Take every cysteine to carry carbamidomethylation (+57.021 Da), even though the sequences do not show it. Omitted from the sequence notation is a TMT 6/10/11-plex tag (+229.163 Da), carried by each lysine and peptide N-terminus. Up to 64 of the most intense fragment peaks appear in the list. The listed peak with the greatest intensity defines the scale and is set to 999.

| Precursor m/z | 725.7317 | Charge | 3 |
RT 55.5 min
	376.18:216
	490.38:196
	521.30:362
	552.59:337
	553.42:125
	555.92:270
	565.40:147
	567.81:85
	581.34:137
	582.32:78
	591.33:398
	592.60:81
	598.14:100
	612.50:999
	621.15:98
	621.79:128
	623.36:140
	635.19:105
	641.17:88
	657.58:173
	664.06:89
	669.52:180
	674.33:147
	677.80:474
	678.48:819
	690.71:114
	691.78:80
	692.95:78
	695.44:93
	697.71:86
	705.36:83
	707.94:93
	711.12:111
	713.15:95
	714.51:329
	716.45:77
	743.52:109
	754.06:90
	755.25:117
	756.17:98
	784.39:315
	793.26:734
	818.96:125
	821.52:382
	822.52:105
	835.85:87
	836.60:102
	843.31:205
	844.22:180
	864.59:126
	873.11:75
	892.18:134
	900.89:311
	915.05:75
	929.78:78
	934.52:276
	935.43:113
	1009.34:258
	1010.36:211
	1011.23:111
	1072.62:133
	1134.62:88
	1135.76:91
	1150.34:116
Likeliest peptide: DVHQGFQSLLTETNK (confidence 0.99)
Molecular formula: C90[13C]8H157N23[15N]2O30 | Monoisotopic mass: 2174.1737 Da | Error: -0.2 ppm | Matched intensity: 44% | Bond coverage: 8 of 14 | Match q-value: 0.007 | Organism: Mus musculus | Neutral mass: 2174.173 Da
Assigned peaks:
376.18	y1
490.38	y2
521.30	b7++
555.92	b8-H2O++
567.81	y8++
581.34	b3
591.33	y3
612.50	b9-H2O++
621.79	b9++
677.80	b10++
705.36	y10++
793.26	b12++
821.52	y5
822.52	y5 isotope
900.89	b14++
934.52	y6
935.43	y6 isotope
1134.62	y8

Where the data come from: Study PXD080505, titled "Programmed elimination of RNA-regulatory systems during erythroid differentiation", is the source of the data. Species in the dataset: Homo sapiens and Mus musculus. The sample: material: sorted blood reticulocytes; method: TMT multiplexed, SPS-MS3 with FAIMS; fraction: BPRP fraction 09. For digestion, trypsin was used. Fragmentation method: CID. Fragments were measured at unit resolution, so match them within 0.5 m/z.